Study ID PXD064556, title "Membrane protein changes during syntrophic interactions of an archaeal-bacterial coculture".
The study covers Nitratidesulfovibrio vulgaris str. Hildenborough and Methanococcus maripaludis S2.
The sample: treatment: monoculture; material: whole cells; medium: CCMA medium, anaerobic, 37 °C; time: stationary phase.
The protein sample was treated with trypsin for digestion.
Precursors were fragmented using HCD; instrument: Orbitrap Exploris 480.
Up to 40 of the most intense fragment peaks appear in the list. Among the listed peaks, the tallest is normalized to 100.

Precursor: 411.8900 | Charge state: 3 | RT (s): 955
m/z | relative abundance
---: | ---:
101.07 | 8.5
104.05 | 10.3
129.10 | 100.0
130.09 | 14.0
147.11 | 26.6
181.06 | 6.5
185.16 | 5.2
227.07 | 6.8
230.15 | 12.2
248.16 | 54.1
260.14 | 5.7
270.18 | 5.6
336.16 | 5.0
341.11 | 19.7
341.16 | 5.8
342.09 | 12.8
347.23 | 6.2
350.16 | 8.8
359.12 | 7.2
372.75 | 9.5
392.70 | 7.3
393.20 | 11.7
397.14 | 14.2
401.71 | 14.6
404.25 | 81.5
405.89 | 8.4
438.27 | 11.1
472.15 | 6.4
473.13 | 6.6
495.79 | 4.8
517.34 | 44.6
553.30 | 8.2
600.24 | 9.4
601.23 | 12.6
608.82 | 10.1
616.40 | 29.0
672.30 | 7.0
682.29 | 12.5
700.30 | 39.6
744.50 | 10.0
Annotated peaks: 147.11 y1 | 248.16 y2 | 347.23 y3 | 404.25 y4 | 517.34 y5 | 616.40 y6 | 744.50 y7 | 372.75 y7^2+ | 438.27 y8^2+ | 495.79 y9^2+ | 553.30 y10^2+ | 359.12 b3 | 129.10 y1-18 | 130.09 y1-17 | 230.15 y2-18 | 227.07 b2-17 | 341.11 b3-18 | 342.09 b3-17 | 472.15 b4-18 | 473.13 b4-17 | 600.24 b5-18 | 601.23 b5-17 | 700.30 b6-17 | 350.16 b6-18^2+ | 101.07 a1 | 405.89 p-18^3+ | 260.14 int MK | 270.18 int VIG | 104.05 immonium M
Likeliest peptide: QDDMKVIGVTK (99%)
Molecular formula: C52H92N14O18S | Cleavages seen: 10 of 10 | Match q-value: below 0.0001 | Taxon: Methanococcus maripaludis | Observed mass: 1232.648 Da | Order taken from the database: none